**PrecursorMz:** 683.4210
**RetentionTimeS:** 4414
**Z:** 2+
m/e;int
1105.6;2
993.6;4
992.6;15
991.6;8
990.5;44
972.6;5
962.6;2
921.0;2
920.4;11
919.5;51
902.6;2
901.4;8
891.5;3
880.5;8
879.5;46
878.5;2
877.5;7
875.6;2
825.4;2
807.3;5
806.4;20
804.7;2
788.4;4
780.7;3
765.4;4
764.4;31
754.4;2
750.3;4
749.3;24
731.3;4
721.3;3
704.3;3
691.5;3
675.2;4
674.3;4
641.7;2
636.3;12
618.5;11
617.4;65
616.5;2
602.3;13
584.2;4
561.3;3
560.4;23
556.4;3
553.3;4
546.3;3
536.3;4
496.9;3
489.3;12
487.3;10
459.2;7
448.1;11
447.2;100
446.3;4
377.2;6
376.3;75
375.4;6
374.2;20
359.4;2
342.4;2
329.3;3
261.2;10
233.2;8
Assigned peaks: 376.3 is y1, 447.2 is y2, 560.4 is y3, 617.4 is y4, 764.4 is y5, 879.5 is y6, 992.6 is y7, 496.9 is y7++, 553.3 is y8++, 261.2 is b2, 374.2 is b3, 487.3 is b4, 602.3 is b5, 749.3 is b6, 806.4 is b7, 919.5 is b8, 990.5 is b9, 731.3 is b6-H2O, 788.4 is b7-H2O, 901.4 is b8-H2O, 972.6 is b9-H2O, 233.2 is a2, 459.2 is a4, 891.5 is a8, 375.4 is b3 iso1, 377.2 is y1 iso1, 448.1 is y2 iso1, 561.3 is y3 iso1, 618.5 is y4 iso1, 750.3 is b6 iso1, 765.4 is y5 iso1, 807.3 is b7 iso1, 880.5 is y6 iso1, 902.6 is b8-H2O iso1, 920.4 is b8 iso1, 991.6 is b9 iso1, 993.6 is y7 iso1
Proposed sequence: LFLIDFGLAK(+229.16)
ID confidence: very high
Modifications: a TMT 6/10/11-plex tag on K10
Elemental formula: C65[13C]4H109N12[15N]O15
Theoretical neutral mass: 1364.8271 Da
Mass error: +0.3 ppm
Bond coverage: 8 of 9
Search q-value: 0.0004

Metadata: The analysed material came from Homo sapiens. Sample details: strain: HEK293T; material: cells; extract: streptavidin pull-down of biotinylated proteins; mixed conditions: BioID2 alone, BioID2-polyGP, -polyGA, -polyPA, -polyGR, -polyPR, pools. Digestion: trypsin. Peptides were fragmented with CID and the spectra were recorded on Orbitrap Fusion Lumos. Expect fragment mass errors of up to 0.5 m/z.